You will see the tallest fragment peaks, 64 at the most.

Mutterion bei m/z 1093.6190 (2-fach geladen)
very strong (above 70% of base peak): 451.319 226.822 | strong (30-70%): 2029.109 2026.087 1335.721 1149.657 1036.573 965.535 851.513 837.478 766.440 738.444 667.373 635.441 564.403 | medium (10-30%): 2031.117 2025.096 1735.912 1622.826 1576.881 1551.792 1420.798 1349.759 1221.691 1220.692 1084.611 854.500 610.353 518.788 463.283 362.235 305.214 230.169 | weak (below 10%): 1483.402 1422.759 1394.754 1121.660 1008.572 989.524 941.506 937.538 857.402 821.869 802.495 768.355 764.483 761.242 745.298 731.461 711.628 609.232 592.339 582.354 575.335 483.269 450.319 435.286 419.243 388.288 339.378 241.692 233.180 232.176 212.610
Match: [TMTpro]-GTFGVAQAIADSEAIK[TMTpro]
P(correct): 99%
Mods: a TMTpro tag on the N-terminus and a TMTpro tag on K16
Calculated mass: 2185.2240 Da
Mass error: -0.2 ppm
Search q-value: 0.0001
Protein's organism: Bdellovibrio bacteriovorus
Stretches of unproven order: none
Fragment annotation: y_1 = 451.319 | y_2 = 564.403 | y_3 = 635.441 | y_4 = 764.483 | y_5 = 851.513 | y_9 = 1221.691 | y_10 = 1349.759 | y_11 = 1420.798 | y_13 = 1576.881 | b_1 = 362.235 | b_2 = 463.283 | b_3 = 610.353 | b_4 = 667.373 | b_5 = 766.440 | b_6 = 837.478 | b_7 = 965.535 | b_8 = 1036.573 | b_9 = 1149.657 | b_10 = 1220.692 | b_11 = 1335.721 | b_12 = 1422.759 | b_13 = 1551.792 | b_14 = 1622.826 | b_15 = 1735.912 | b_3-H2O = 592.339 | a_2 = 435.286 | a_3 = 582.354 | a_5 = 738.444 | a_7 = 937.538 | a_8 = 1008.572 | a_9 = 1121.660 | a_12 = 1394.754 | prec-H2O 2+ = 1084.611 | cleaved tag = 305.214

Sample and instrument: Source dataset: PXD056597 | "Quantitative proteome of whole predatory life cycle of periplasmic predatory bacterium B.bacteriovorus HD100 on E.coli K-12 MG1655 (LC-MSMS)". This one is from Bdellovibrio bacteriovorus HD100. Recorded for this sample: strain: HD100 and K-12 MG1655; material: cell pellet; genotype: wild type; medium: Ca/HEPES buffer. Enzyme used for proteolysis: trypsin. Source instrument: Orbitrap Fusion Lumos.